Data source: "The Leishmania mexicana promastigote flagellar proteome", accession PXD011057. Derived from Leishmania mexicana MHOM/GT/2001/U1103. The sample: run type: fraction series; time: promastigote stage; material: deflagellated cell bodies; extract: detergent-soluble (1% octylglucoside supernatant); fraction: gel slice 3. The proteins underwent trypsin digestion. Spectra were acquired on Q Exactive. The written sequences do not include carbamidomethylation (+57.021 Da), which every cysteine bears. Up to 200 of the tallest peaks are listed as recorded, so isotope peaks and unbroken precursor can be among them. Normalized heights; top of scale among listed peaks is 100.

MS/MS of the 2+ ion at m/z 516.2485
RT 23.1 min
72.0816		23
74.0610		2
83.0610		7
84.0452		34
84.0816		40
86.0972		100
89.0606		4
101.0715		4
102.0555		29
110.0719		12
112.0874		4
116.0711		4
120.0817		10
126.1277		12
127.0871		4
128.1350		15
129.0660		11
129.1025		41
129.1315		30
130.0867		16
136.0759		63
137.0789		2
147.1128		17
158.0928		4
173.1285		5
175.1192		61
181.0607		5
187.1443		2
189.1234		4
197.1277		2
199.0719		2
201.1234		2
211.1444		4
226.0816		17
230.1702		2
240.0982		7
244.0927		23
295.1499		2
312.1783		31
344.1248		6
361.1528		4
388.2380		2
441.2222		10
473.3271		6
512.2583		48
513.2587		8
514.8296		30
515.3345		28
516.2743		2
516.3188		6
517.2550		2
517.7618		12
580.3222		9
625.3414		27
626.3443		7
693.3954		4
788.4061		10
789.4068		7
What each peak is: [(175.1192, "y1"), (312.1783, "y2"), (441.2222, "y3"), (512.2583, "y4"), (625.3414, "y5"), (788.4061, "y6"), (244.0927, "b2"), (158.0928, "y1-NH3"), (295.1499, "y2-NH3"), (226.0816, "b2-H2O"), (102.0555, "a1"), (84.0452, "imm E-H2O"), (86.0972, "imm L/I"), (110.0719, "imm H"), (112.0874, "imm R-NH3"), (136.0759, "imm Y"), (137.0789, "imm Y M+1"), (513.2587, "y4 M+1"), (626.3443, "y5 M+1"), (789.4068, "y6 M+1")]
Best match: ENYLAEHR (0.99)
Chemical formula: C44H66N14O15; Intensity explained: 57%; Backbone bonds with an ion: 6 of 7; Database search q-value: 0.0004; Source protein: Uncharacterized protein (LMXM_17_0010, E9ARC2); Location: 711-718; Protein's organism: Leishmania mexicana; Observed mass: 1030.482 Da; Order not shown by the fragments: E1-N2